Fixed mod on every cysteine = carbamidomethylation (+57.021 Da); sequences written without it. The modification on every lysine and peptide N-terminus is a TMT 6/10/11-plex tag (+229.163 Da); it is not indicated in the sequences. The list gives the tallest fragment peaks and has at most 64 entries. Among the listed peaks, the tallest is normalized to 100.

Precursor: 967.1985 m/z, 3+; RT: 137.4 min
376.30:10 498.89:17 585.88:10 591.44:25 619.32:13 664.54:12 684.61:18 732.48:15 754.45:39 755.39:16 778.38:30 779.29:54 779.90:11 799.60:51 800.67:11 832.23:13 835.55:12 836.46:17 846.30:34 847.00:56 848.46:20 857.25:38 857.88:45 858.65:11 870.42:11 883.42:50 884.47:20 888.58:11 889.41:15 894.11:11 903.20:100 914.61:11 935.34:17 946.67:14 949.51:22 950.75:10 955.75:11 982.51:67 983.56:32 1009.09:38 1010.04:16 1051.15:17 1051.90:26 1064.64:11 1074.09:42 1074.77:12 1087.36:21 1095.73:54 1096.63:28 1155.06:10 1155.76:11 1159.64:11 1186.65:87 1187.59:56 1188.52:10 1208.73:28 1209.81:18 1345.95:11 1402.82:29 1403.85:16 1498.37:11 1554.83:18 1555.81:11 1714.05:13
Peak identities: 376.30 y_1 +K | 591.44 y_3 +SQ | 754.45 y_4 +Y | 883.42 y_5 +E | 982.51 y_6 +V | 1095.73 y_7 +I | 1208.73 y_8 +L | 1402.82 y_10 +GH | 1714.05 y_13 +PTI | 857.88 y_13++ | 1051.15 y_17++ | 799.60 b_6 | 870.42 b_7 +A | 1186.65 b_10 +CGV | 1554.83 b_14 | 778.38 b_14++ | 846.30 b_15++ +H | 903.20 b_16++ +L | 1009.09 b_18++ +IV | 1155.06 b_20++ +EY | 894.11 b_16-H2O++ | 1064.64 b_19-H2O++ | 755.39 y_4 isotope | 800.67 b_6 isotope | 884.47 y_5 isotope | 983.56 y_6 isotope | 1096.63 y_7 isotope | 1187.59 b_10 isotope | 1209.81 y_8 isotope | 1403.85 y_10 isotope | 1555.81 b_14 isotope
Candidate: LGNAVDACGVPTIGHLIVEYSQK
ID confidence: firm
Modifications: only the fixed ones
Calculated monoisotopic mass: 2898.5679 Da
Protein: Uncharacterized protein (PAPYR_5319, A0ABQ8UHT7)
Order not fixed by the main ion series: L1-D6, C8-V10, P11-I13, S21-Q22

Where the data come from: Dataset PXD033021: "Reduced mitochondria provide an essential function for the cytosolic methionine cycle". The origin of the sample is Paratrimastix pyriformis. Sample details: material: cells; tmt channels: differential centrifugation subcellular fractions (LOPIT). Digested with trypsin. Instrument: Orbitrap Fusion, CID. Fragments were measured at unit resolution, so match them within 0.5 m/z.